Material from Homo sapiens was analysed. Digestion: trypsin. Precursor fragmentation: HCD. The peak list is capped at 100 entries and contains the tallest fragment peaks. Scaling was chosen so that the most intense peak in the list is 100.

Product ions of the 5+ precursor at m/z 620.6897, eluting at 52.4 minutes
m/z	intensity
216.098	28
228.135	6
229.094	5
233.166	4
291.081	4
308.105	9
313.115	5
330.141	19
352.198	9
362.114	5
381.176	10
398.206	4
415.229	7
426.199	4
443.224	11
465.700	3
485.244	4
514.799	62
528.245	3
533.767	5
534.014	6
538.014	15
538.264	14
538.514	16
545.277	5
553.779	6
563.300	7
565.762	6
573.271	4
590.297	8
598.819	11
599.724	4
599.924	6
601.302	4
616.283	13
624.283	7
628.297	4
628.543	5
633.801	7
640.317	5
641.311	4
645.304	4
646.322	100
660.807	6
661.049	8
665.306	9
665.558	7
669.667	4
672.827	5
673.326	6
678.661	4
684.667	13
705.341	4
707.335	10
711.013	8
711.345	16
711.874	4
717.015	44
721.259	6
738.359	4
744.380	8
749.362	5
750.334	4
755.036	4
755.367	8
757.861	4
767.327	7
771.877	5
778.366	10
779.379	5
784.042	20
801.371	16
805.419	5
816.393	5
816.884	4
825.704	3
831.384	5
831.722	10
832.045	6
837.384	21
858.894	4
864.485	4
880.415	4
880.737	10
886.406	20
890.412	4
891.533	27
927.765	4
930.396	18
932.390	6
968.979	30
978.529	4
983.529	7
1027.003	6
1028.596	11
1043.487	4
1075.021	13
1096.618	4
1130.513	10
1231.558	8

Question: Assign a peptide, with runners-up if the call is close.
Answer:
1) TNNIFC(cam)SNPN(deam)HRTPTLTSIYC(cam)RGC(cam)SK (0.95)

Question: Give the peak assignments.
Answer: 216.098: b2+; 228.135: internal NI; 229.094: internal NN; 308.105: internal FC(cam); 313.115: b3-NH3+; 330.141: b3+; 362.114: internal C(cam)SN; 415.229: a4+; 426.199: b4-NH3+; 443.224: b4+; 465.700: y7++; 565.762: y9++; 573.271: b5-NH3+; 590.297: b5+; 616.283: y10++; 646.322: y16+++; 672.827: y11++; 673.326: y11++ M+1; 684.667: y17+++; 717.015: y18+++; 750.334: b6+; 755.036: y19+++; 755.367: y19+++ M+1; 767.327: y6+; 771.877: y13++; 778.366: b20+++; 784.042: y20+++; 831.722: b21+++; 837.384: y21+++; 886.406: y22+++; 930.396: y7+; 968.979: y16++; 1043.487: y8+; 1075.021: y18++; 1130.513: y9+; 1231.558: y10+

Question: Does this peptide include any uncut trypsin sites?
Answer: After R12 and R22; 2 in total.

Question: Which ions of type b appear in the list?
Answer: b2, b3, b4, b5, b6, b20 and b21.

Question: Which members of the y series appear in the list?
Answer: y6, y7, y8, y9, y10, y11, y13, y16, y17, y18, y19, y20, y21 and y22.

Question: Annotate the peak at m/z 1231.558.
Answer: m/z 1231.558, ion y10+, the last 10 residues (TSIYCRGCSK), charge 1+.